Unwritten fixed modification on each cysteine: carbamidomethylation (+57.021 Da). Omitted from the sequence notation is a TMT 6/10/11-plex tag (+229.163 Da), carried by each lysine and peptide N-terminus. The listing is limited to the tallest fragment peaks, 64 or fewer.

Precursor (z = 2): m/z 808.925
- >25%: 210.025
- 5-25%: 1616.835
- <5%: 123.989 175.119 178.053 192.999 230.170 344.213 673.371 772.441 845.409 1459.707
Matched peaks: y1 at 175.119, y6 at 845.409, b1 at 344.213, b4 at 673.371, b5 at 772.441, precursor at 1616.835, intact tag at 230.170
Candidate: NLSEVPQCVWR 90%
Mods: only the fixed ones | Calculated monoisotopic mass: 1615.8344 Da | Share of listed intensity explained: 15% | Backbone bonds with an ion: 4 of 10 | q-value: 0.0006 | Protein: Leucine-rich repeat-containing protein 40 (LRRC40, Q9H9A6) | Residues: 47-57 | Neutral mass: 1615.835 Da

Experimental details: Source organism: Homo sapiens. The sample: material: esophageal biopsy; multiplexed: Barrett's esophagus, paired adjacent normal and non-Barrett's control biopsies. The protease here was trypsin. The instrument in this experiment was Q Exactive HF-X. The peak lists were processed by MaxQuant, which moves fragments of known charge to their 1+ m/z.